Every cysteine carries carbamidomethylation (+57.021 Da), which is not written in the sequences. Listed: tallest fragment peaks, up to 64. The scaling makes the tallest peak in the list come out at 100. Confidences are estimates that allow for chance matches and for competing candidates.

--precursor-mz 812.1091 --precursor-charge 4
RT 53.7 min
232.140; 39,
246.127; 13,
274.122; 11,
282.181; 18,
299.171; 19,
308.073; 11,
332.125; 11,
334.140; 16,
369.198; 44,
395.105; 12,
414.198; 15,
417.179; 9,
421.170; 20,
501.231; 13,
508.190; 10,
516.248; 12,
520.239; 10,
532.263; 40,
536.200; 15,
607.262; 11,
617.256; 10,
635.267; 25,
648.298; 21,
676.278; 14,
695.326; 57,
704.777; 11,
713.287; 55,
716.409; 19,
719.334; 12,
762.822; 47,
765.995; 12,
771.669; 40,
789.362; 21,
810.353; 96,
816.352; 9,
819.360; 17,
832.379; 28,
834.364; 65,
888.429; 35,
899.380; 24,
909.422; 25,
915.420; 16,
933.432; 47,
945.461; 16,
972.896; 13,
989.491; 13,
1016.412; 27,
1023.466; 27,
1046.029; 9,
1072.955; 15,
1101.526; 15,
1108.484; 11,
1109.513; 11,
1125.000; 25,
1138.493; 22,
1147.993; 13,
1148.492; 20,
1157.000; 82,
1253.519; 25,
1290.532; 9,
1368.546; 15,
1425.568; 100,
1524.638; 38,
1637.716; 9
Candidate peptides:
1) AQVDSFADVPALSM[Oxidation]CLVGDDDNVDYYHGR (confidence 99%)
Modifications: oxidation on M14
Calculated mass: 3244.4077 Da
Observed mass: 3244.407 Da
Residues whose order the peaks leave open: A1-V3, P10-A11, G28-R29
Peak annotations: 232.140: y2, 246.127: internal-CL-28, 274.122: internal-CL, 282.181: internal-PAL, 299.171: b3, 308.073: internal-M[Oxidation]C, 334.140: internal-FAD, 369.198: y3, 395.105: internal-SM[Oxidation]C, 414.198: b4, 421.170: internal-DSFA, 501.231: b5, 508.190: internal-LSM[Oxidation]C, 516.248: internal-PALSM[Oxidation], 532.263: y4, 648.298: b6, 676.278: internal-PALSM[Oxidation]C, 695.326: y5, 704.777: y12-17^2, 713.287: y12^2, 719.334: b7, 762.822: y13^2, 771.669: y20^3, 810.353: y6, 816.352: b8-18, 819.360: y14^2, 834.364: b8, 899.380: y15^2, 909.422: y7, 915.420: b9-18, 933.432: b9, 972.896: y16^2, 1016.412: y17^2, 1023.466: y8, 1072.955: y18^2, 1101.526: b11, 1125.000: y20-64^2, 1138.493: y9, 1147.993: y20-18^2, 1148.492: y20-17^2, 1157.000: y20^2, 1253.519: y10, 1368.546: y11, 1425.568: y12, 1524.638: y13, 1637.716: y14

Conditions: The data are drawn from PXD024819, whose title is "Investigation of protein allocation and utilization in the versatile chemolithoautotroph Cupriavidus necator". The sample was prepared from Cupriavidus necator H16. Sample details: strain: H16 (DSM 428); genome: GCA_000009285.2; material: whole cells; setting: chemostat steady state; medium: minimal medium, ammonium limitation (fructose carbon source); dilution rate: 0.25 per hour. The digest was prepared with trypsin. Instrument and fragmentation method: Q Exactive HF, HCD.